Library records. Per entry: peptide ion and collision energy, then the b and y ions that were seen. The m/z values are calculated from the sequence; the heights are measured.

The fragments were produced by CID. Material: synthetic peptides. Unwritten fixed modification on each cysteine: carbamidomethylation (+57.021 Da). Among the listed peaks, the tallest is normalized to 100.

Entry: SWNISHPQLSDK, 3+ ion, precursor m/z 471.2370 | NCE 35
569.796;100[y10^2]  274.119;28[b2]
456.233;28[y8^2]  512.775;11[y9^2]
462.256;10[y4]  344.187;4[y6^2]
501.246;3[b4]  388.162;3[b3]
633.299;3[b11^2]  662.836;3[y11^2]
687.367;2[y6]  412.717;2[y7^2]
575.786;1[b10^2]  588.278;1[b5]
911.458;1[y8]  824.426;1[y7]
147.113;1[y1]  175.090;1[y3^2]
725.337;1[b6]  262.140;1[y2]
590.314;1[y5]  1063.532;1[b9]
349.172;1[y3]  475.728;1[b8^2]
1138.585;1[y10]

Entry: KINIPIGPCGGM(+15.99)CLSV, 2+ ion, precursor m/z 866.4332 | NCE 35
1263.553;100[y12]  1053.416;59[y10]
679.450;49[b6]  807.894;43[b15^2]
469.313;43[b4]  764.378;37[b14^2]
736.472;13[b7]  707.836;11[b13^2]
996.395;11[y9]  833.524;8[b8]
993.555;7[b9]  1050.576;6[b10]
1254.633;5[b12]  1376.637;5[y13]
739.311;4[y7]  356.229;2[b3]
1107.598;2[b11]  1490.680;2[y14]
1414.664;2[b13]  566.366;2[b5]
1166.500;2[y11]  682.290;2[y6]
899.342;1[y8]  478.233;1[y4]
625.268;1[y5]  627.820;1[b12^2]
1527.748;1[b14]  497.281;1[b9^2]
1614.780;1[b15]  318.202;1[y3]
417.266;1[b8^2]  554.303;1[b11^2]
1603.764;1[y15]

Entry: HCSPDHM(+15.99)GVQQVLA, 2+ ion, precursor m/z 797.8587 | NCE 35
696.793;100[b12^2]  753.335;83[b13^2]
647.259;33[b11^2]  1037.393;9[b9]
1165.451;8[b10]  583.229;6[b10^2]
1297.620;6[y12]  734.267;5[b6]
597.209;5[b5]  998.509;4[y9]
1210.589;4[y11]  729.329;4[y13^2]
881.303;3[b7]  430.266;2[y4]
298.097;2[b2]  558.325;2[y5]
861.450;1[y8]  605.798;1[y11^2]
385.129;1[b3]  1293.510;1[b11]
938.324;1[b8]  1113.536;1[y10]
1457.651;1[y13]  441.155;1[b7^2]
519.200;1[b9^2]  482.182;1[b4]
1392.578;1[b12]  557.271;1[y10^2]

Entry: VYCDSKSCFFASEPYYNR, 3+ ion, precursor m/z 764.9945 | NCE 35
712.341;100[y5]  791.321;30[b13^2]
683.284;19[b11^2]  928.416;18[y7]
1015.922;16[y16^2]  356.674;12[y5^2]
647.765;10[b10^2]  999.453;9[y8]
841.384;8[y6]  726.800;8[b12^2]
727.314;8[y11^2]  753.324;6[b6]
1000.386;6[b8]  1146.521;5[y9]
1147.455;5[b9]  625.229;5[b5]
452.225;4[y3]  1002.911;3[b16^2]
615.289;3[y4]  1294.523;3[b10]
573.764;3[y9^2]  840.356;2[b7]
834.877;2[y13^2]  839.847;2[b14^2]
500.230;2[y8^2]  1581.635;2[b13]
538.197;2[b4]  935.907;2[y15^2]
1059.932;2[b17^2]  423.170;2[b3]
464.712;2[y7^2]  921.379;1[b15^2]
263.139;1[b2]  1365.560;1[b11]
289.162;1[y2]  500.697;1[b8^2]
1453.620;1[y11]  647.299;1[y10^2]
377.165;1[b6^2]  1097.454;1[y17^2]
1452.592;1[b12]

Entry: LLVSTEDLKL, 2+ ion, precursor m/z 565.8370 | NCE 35
904.499;100[y8]  805.430;55[y7]
500.290;43[b9^2]  227.175;35[b2]
871.477;28[b8]  999.572;20[b9]
326.244;14[b3]  452.753;14[y8^2]
260.197;13[y2]  718.398;12[y6]
509.295;10[y9^2]  758.393;10[b7]
373.281;9[y3]  488.308;9[y4]
617.350;7[y5]  413.276;6[b4]
643.366;4[b6]  514.324;4[b5]
1017.583;3[y9]  403.219;1[y7^2]
309.179;1[y5^2]

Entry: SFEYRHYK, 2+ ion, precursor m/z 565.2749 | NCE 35
820.374;100[b6]  983.437;71[b7]
766.399;56[y5]  492.222;51[b7^2]
895.442;49[y6]  310.176;34[y2]
683.315;30[b5]  448.225;26[y6^2]
235.108;24[b2]  521.759;22[y7^2]
410.690;22[b6^2]  383.703;20[y5^2]
603.336;17[y4]  447.235;14[y3]
364.150;10[b3]  527.214;5[b4]
302.172;2[y4^2]  1042.510;1[y7]
342.161;1[b5^2]